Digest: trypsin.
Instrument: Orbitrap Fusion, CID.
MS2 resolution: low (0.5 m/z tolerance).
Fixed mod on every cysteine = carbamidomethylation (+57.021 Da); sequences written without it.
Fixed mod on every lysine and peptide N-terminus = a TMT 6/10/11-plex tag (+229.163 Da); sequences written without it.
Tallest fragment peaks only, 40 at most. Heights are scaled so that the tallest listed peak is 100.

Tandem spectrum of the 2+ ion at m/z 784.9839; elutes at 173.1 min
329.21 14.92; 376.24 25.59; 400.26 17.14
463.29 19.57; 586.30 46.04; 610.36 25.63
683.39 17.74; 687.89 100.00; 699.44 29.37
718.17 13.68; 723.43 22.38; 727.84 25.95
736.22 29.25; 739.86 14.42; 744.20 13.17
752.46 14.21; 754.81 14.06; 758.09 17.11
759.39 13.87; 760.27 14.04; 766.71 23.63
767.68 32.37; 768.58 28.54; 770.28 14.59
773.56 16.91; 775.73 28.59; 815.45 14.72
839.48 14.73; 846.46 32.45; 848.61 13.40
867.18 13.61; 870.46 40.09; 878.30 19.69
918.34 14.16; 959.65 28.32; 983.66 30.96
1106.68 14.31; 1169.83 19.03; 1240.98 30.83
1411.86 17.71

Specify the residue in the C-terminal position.
Lysine (K)

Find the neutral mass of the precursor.
Take the m/z, subtract 1.00728, multiply what remains by 2, and you get 1567.953 Da.

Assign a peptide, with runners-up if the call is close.
VAWLFLFSK
Est. probability: 99%

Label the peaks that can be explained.
* 376.24 = y1 +K
* 463.29 = y2 +S
* 610.36 = y3 +F
* 723.43 = y4 +L
* 870.46 = y5 +F
* 983.66 = y6 +L
* 329.21 = b1 +V
* 400.26 = b2 +A
* 586.30 = b3 +W
* 699.44 = b4 +L
* 846.46 = b5 +F
* 959.65 = b6 +L
* 1106.68 = b7 +F

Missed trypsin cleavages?
No, none.